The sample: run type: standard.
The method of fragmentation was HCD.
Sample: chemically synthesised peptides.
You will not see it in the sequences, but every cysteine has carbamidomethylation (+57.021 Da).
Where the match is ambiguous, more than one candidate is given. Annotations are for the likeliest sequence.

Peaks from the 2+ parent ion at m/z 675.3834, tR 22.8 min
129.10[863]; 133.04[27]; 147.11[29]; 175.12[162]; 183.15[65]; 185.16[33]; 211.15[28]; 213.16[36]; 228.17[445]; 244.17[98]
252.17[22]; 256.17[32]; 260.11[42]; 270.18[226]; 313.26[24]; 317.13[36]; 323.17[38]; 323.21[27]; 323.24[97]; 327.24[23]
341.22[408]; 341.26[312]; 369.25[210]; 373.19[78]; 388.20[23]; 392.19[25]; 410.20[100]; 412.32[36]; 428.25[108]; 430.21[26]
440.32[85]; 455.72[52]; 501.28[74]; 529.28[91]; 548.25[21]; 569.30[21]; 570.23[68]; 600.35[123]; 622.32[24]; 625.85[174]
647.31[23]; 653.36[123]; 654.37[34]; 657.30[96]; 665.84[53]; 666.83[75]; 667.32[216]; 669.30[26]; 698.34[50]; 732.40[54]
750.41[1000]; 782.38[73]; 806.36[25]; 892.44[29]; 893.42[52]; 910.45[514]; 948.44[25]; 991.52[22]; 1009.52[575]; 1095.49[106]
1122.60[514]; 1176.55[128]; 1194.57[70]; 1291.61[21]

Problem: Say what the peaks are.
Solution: 129.10 y1-H2O, 133.04 Imm-C(cam), 147.11 y1, 185.16 internal-IV-CO, 213.16 internal-IV, 228.17 b2, 244.17 y2, 260.11 internal-VC, 313.26 a3, 323.21 y3-H2O, 323.24 b3-H2O, 341.22 y3, 341.26 b3, 373.19 internal-IVC, 410.20 internal-PPQS, 412.32 a4, 428.25 y4, 440.32 b4, 455.72 y8(2+), 501.28 internal-KIVC, 600.35 b5, 625.85 y11(2+), 653.36 y6, 732.40 y7-H2O, 750.41 y7, 892.44 y8-H2O, 893.42 y8-NH3, 910.45 y8, 1009.52 y9, 1122.60 y10

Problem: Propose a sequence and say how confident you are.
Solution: VKIVCPPQSPPK - 99%